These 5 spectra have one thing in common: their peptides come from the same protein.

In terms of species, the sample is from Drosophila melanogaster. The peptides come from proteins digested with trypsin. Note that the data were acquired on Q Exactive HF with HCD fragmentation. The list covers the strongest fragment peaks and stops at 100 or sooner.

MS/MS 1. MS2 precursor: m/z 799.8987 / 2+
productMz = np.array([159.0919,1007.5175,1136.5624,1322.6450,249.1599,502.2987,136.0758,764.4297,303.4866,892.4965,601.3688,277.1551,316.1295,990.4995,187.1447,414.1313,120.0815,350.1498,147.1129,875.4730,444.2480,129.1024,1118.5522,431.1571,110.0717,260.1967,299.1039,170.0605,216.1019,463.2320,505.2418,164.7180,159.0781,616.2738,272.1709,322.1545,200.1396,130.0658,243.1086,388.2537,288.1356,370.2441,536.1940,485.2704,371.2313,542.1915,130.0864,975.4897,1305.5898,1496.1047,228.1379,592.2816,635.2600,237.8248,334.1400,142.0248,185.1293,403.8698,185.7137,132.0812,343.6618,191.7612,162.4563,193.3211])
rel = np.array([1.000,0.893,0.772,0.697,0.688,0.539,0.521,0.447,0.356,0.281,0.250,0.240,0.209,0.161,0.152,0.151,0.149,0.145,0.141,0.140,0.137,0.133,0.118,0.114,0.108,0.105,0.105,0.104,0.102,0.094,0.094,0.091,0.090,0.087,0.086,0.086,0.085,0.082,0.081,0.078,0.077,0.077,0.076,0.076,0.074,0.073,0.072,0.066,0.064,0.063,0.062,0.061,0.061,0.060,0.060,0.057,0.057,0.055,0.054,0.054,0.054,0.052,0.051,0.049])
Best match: LYWEDQYVNQIK
P(correct): 99%
Fragment annotation: 129.10 (y(1)-H2O), 130.09 (y(1)-NH3), 136.08 (Imm-Y), 147.11 (y(1)), 159.09 (Imm-W), 243.11 (internal-NQ), 249.16 (a(2)), 260.20 (y(2)), 277.16 (b(2)), 288.14 (internal-WE-CO), 316.13 (internal-WE), 322.15 (internal-YW-CO), 350.15 (internal-YW), 370.24 (y(3)-H2O), 371.23 (y(3)-NH3), 388.25 (y(3)), 431.16 (internal-WED), 463.23 (b(3)), 485.27 (y(4)-NH3), 502.30 (y(4)), 505.24 (internal-QYVN), 592.28 (b(4)), 601.37 (y(5)), 764.43 (y(6)), 875.47 (y(7)-NH3), 892.50 (y(7)), 990.50 (y(8)-NH3), 1007.52 (y(8)), 1118.55 (y(9)-H2O), 1136.56 (y(9)), 1322.65 (y(10))

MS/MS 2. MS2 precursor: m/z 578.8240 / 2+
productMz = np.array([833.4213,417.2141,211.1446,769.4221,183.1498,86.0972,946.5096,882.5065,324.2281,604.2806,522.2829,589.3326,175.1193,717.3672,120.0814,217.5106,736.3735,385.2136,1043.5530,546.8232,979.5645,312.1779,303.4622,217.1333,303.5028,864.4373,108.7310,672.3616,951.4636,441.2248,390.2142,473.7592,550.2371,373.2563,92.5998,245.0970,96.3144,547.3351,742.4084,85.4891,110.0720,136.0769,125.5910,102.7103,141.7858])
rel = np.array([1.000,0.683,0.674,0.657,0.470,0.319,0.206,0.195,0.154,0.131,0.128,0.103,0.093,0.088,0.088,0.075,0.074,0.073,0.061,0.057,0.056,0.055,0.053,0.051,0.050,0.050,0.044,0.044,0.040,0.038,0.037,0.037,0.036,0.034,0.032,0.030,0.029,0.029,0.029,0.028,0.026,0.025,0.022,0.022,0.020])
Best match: LPLPM(ox)SEVVR
P(correct): 99%
Fragment annotation: 86.10 (Imm-L/I), 175.12 (y(1)), 183.15 (a(2)), 211.14 (b(2)), 245.10 (internal-PM(ox)), 324.23 (b(3)), 373.26 (y(3)), 385.21 (y(7)-CH4SO^2), 417.21 (y(7)^2), 473.76 (y(8)^2), 522.28 (y(9)^2), 546.82 (precursor-CH4SO^2), 589.33 (y(5)), 736.37 (y(6)), 769.42 (y(7)-CH4SO), 833.42 (y(7)), 882.51 (y(8)-CH4SO), 946.51 (y(8)), 979.56 (y(9)-CH4SO), 1043.55 (y(9))

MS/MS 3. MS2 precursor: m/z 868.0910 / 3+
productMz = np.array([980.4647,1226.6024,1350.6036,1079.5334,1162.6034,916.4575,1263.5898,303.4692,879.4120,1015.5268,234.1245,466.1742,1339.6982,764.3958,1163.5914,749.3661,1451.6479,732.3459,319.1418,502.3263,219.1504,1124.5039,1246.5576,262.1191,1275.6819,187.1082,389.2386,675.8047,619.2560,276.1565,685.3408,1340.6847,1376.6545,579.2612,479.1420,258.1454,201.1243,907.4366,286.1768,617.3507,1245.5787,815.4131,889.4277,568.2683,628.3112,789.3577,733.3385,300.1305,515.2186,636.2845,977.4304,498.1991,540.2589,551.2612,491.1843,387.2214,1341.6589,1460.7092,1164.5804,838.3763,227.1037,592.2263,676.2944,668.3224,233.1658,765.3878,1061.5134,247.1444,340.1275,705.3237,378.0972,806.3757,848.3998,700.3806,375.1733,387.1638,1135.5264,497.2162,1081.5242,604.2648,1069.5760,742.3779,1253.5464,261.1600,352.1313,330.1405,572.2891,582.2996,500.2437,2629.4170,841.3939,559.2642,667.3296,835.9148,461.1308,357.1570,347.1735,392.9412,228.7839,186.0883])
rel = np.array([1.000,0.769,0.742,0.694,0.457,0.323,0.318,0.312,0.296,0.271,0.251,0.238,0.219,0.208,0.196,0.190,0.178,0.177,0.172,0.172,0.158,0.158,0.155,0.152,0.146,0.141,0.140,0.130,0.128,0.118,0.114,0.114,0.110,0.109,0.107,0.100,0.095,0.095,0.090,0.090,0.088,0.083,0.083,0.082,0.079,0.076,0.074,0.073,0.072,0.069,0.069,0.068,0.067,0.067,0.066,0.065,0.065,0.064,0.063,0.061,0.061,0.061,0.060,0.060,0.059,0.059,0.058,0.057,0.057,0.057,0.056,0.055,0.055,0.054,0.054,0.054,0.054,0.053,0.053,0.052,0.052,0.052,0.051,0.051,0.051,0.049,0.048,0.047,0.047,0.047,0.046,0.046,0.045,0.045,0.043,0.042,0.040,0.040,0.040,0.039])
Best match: NFGM(ox)LGLGTGNGQIFVTDM(ox)DLIEK
P(correct): 99%
Fragment annotation: 186.09 (internal-GQ), 201.12 (internal-VT), 219.15 (internal-FV-CO), 233.17 (internal-IF-CO), 234.12 (a(2)), 247.14 (internal-FV), 258.15 (y(2)-H2O), 261.16 (internal-IF), 262.12 (b(2)), 276.16 (y(2)), 300.13 (internal-NGQ), 319.14 (b(3)), 330.14 (internal-GTGN), 352.13 (internal-FGM(ox)), 375.17 (internal-GM(ox)LG), 378.10 (internal-DM(ox)D), 389.24 (y(3)), 466.17 (b(4)), 479.14 (internal-TDM(ox)D), 491.18 (internal-DM(ox)DL), 502.33 (y(4)), 579.26 (b(5)), 617.35 (y(5)), 619.26 (b(6)-NH3), 636.28 (b(6)), 732.35 (b(7)-NH3), 749.37 (b(7)), 764.40 (y(6)), 789.36 (b(8)-NH3), 806.38 (b(8)), 815.41 (y(7)-CH4SO), 879.41 (y(7)), 889.43 (b(9)-H2O), 907.44 (b(9)), 980.46 (y(8)), 1015.53 (y(9)-CH4SO), 1061.51 (y(9)-H2O), 1079.53 (y(9)), 1135.53 (b(12)), 1162.60 (y(10)-CH4SO), 1226.60 (y(10)), 1245.58 (b(13)-H2O), 1246.56 (b(13)-NH3), 1263.59 (b(13)), 1275.68 (y(11)-CH4SO), 1339.70 (y(11)), 1376.65 (b(14))
Likely interfering peptide: SVVTPEFEEFFYSR, 2+, precursor 868.92. Ions: 187.11 (b(2)), 286.18 (b(3)), 848.40 (y(6)), 1124.50 (y(8)), 1253.55 (y(9)), 1350.60 (y(10)), 1451.65 (y(11))

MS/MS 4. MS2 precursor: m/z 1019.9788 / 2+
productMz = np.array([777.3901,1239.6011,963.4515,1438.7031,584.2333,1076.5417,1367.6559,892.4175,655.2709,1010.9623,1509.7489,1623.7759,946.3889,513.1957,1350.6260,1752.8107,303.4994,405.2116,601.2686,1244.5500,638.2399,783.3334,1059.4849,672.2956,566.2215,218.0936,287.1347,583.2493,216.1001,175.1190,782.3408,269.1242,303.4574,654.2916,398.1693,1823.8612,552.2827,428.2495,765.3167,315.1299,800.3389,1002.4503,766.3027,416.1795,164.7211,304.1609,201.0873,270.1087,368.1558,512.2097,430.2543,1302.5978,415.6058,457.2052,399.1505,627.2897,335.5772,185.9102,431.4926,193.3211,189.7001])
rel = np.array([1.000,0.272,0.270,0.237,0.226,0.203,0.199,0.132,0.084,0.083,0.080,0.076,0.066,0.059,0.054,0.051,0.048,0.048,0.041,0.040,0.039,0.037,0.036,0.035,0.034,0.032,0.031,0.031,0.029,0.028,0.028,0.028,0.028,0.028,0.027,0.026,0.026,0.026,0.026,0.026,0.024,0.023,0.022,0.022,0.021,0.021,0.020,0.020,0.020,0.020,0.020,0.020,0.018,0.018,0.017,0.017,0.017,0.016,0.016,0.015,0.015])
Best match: QSAENAAQYIADPQFTER
P(correct): 99%
Fragment annotation: 175.12 (y(1)), 201.09 (internal-AE), 216.10 (b(2)), 269.12 (b(3)-H2O), 270.11 (b(3)-NH3), 287.13 (b(3)), 304.16 (y(2)), 315.13 (internal-AEN), 398.17 (b(4)-H2O), 399.15 (b(4)-NH3), 405.21 (y(3)), 416.18 (b(4)), 512.21 (b(5)-H2O), 513.20 (b(5)-NH3), 552.28 (y(4)), 583.25 (b(6)-H2O), 584.23 (b(6)-NH3), 601.27 (b(6)), 654.29 (b(7)-H2O), 655.27 (b(7)-NH3), 672.30 (b(7)), 777.39 (y(6)), 782.34 (b(8)-H2O), 783.33 (b(8)-NH3), 800.34 (b(8)), 892.42 (y(7)), 946.39 (b(9)-NH3), 963.45 (y(8)), 1010.96 (precursor-H2O^2), 1059.48 (b(10)-NH3), 1076.54 (y(9)), 1239.60 (y(10)), 1244.55 (b(12)-H2O), 1350.63 (y(11)-NH3), 1367.66 (y(11)), 1438.70 (y(12)), 1509.75 (y(13)), 1623.78 (y(14)), 1752.81 (y(15)), 1823.86 (y(16))

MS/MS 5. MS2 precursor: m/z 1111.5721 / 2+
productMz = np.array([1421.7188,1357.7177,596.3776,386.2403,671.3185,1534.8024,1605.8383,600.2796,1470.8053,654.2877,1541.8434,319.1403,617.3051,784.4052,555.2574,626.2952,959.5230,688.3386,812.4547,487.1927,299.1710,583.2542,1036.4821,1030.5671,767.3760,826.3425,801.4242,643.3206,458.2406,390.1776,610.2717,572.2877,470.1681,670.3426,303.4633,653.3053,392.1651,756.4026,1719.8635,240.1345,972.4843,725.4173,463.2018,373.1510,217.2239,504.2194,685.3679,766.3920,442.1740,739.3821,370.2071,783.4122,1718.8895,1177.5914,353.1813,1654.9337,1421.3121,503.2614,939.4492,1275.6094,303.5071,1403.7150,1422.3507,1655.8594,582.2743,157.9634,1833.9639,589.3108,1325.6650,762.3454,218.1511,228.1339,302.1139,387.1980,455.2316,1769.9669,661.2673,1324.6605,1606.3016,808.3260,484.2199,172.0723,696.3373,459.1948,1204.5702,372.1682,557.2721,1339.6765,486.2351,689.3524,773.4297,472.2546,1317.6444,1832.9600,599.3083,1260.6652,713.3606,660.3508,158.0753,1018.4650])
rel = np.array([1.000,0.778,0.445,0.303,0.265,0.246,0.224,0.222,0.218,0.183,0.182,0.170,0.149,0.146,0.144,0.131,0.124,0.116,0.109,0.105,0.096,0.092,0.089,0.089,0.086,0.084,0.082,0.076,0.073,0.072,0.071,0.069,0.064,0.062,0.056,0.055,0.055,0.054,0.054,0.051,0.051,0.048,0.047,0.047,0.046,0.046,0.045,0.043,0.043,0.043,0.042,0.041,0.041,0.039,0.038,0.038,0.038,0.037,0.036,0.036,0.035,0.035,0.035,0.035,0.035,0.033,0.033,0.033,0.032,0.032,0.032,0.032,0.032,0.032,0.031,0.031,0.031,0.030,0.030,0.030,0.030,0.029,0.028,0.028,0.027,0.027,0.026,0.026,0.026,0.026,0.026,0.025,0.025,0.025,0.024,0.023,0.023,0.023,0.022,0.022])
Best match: NGFANLALPFM(ox)AFSEPLPAAK
P(correct): 99%
Fragment annotation: 172.07 (b(2)), 218.15 (y(2)), 228.13 (internal-NL), 240.13 (internal-PAA), 299.17 (internal-ANL), 302.11 (b(3)-NH3), 319.14 (b(3)), 370.21 (internal-ANLA), 372.17 (b(4)-H2O), 373.15 (b(4)-NH3), 386.24 (y(4)), 390.18 (b(4)), 392.17 (internal-PFM(ox)), 463.20 (internal-PFM(ox)A), 487.19 (b(5)-NH3), 504.22 (b(5)), 589.31 (a(6)), 596.38 (y(6)), 600.28 (b(6)-NH3), 610.27 (internal-PFM(ox)AF), 617.31 (b(6)), 660.35 (a(7)), 671.32 (b(7)-NH3), 688.34 (b(7)), 725.42 (y(7)), 773.43 (a(8)), 783.41 (b(8)-H2O), 784.41 (b(8)-NH3), 801.42 (b(8)), 812.45 (y(8)), 959.52 (y(9)), 1030.57 (y(10)), 1177.59 (y(11)), 1260.67 (y(12)-CH4SO), 1324.66 (y(12)), 1325.67 (y(12) M+1), 1357.72 (y(13)-CH4SO), 1403.72 (y(13)-H2O), 1421.72 (y(13)), 1470.81 (y(14)-CH4SO), 1534.80 (y(14)), 1541.84 (y(15)-CH4SO), 1605.84 (y(15)), 1832.96 (y(17)), 1833.96 (y(17) M+1)

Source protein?
E1 ubiquitin-activating enzyme (Uba1, Q8T0L3).

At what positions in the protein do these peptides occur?
NFGMLGLGTGNGQIFVTDMDLIEK (622-645), QSAENAAQYIADPQFTER (793-810), LYWEDQYVNQIK (847-858), NGFANLALPFMAFSEPLPAAK (1063-1083), LPLPMSEVVR (1144-1153).

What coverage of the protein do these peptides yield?
85 of 1191 residues covered (7%).